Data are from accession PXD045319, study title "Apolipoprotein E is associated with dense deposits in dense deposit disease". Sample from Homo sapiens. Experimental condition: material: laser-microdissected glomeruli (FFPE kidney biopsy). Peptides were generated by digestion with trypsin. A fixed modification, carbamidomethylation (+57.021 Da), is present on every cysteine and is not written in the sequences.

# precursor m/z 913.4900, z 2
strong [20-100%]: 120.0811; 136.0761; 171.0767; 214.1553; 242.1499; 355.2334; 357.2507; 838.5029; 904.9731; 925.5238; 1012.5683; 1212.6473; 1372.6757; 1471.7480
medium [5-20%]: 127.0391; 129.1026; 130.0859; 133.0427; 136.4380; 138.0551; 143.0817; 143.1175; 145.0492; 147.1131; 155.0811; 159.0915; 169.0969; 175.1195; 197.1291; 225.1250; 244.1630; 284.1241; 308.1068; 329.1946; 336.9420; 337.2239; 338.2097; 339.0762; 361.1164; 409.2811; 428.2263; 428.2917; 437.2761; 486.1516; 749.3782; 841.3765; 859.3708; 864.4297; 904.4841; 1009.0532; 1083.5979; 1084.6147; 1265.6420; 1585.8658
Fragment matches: 1372.6757 -> y_13; 1471.7480 -> y_14; 355.2334 -> b_3; 242.1499 -> b_2; 838.5029 -> y_8; 214.1553 -> a_2; 1212.6473 -> y_12; 357.2507 -> y_3; 1012.5683 -> y_10; 904.9731 -> precursor-NH3^2; 1083.5979 -> y_11; 129.1026 -> y_1-H2O; 904.4841 -> precursor-H2O^2; 428.2917 -> y_4; 147.1131 -> y_1; 338.2097 -> b_3-NH3; 361.1164 -> int CEA; 437.2761 -> b_4-NH3; 337.2239 -> b_3-H2O; 225.1250 -> b_2-NH3; 169.0969 -> int PA; 130.0859 -> y_1-NH3; 133.0427 -> imm C(cam)
Candidates, best first:
#1 QLLVCEASSPALEAPIK, probability 0.99
Modified residues: only the fixed ones
Theoretical neutral mass: 1824.9655 Da
Mass error: -0.0 ppm
Cleavages seen: 10 of 16
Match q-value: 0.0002
Protein: Nephrin (NPHS1, O60500)
Position in protein: 213-229
Species: Homo sapiens